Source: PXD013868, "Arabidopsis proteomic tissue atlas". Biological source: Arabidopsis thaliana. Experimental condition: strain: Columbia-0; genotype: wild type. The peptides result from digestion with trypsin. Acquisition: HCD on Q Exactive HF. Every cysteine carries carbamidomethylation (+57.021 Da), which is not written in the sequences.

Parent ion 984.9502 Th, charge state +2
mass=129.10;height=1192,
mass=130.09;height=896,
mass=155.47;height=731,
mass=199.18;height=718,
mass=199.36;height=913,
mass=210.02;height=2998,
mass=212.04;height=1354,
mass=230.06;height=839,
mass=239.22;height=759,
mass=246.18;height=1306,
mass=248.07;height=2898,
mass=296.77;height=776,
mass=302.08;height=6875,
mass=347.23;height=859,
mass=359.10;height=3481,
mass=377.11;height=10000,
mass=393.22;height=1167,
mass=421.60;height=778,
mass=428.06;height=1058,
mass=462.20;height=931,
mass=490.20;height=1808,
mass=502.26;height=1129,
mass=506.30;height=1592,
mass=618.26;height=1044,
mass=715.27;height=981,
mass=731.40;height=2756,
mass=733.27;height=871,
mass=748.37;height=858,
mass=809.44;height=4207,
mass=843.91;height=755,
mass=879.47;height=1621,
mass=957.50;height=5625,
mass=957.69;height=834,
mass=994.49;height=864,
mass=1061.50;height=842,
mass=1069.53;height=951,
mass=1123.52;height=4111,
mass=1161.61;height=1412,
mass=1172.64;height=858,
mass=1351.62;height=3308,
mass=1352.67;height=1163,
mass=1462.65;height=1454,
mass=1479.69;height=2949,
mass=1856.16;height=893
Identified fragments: {"y1-H2O": 129.10, "y1-NH3": 130.09, "b2-H2O": 230.06, "y2": 246.18, "b2": 248.07, "b3-H2O": 359.10, "b3": 377.11, "y3": 393.22, "a4": 462.20, "b4": 490.20, "y4": 506.30, "b5": 618.26, "b6-H2O": 715.27, "b6": 733.27, "y8": 879.47, "y9": 994.49, "y10": 1123.52, "y12": 1351.62, "y13-NH3": 1462.65, "y13": 1479.69}
Candidate peptides:
1. CSELQDLEDTNSALM(ox)VK (99%)
PTMs: oxidation on M15; Precursor error: +2.2 ppm; Bonds covered: 11 of 16; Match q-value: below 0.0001; Residues the ladder does not order: C1-S2, T10-A13, V16-K17